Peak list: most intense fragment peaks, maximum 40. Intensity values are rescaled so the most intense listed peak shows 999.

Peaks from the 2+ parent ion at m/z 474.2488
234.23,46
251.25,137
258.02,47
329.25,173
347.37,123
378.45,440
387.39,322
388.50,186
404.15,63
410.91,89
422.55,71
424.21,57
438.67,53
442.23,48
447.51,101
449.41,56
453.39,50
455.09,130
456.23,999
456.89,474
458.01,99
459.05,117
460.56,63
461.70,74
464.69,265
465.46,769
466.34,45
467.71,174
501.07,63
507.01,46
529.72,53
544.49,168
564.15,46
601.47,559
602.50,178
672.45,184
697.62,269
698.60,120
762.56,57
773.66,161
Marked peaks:
544.49 y5
601.47 y6 +G
672.45 y7 +A
387.39 y8++ +T
347.37 b4
329.25 b4-H2O
773.66 y8 or b9
465.46 p-H2O++
602.50 y6 isotope
Assignment: SSTAGGVNVR (very high, 99%)
Mods: none
Formula: C37H66N14O15
Theoretical neutral mass: 946.4832 Da
Mass error: -0.2 ppm
Cleavages seen: 4 of 9
Order taken from the database: G6-R10

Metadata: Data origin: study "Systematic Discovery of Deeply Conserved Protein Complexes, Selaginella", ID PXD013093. Material from Selaginella moellendorffii was analysed. Recorded for this sample: run type: fraction series; material: green tissue; extract: native protein extract, size exclusion chromatography; fraction: SEC fraction 26. Digest: trypsin. The data come from Orbitrap Fusion Lumos. Fragment tolerance: 0.5 m/z.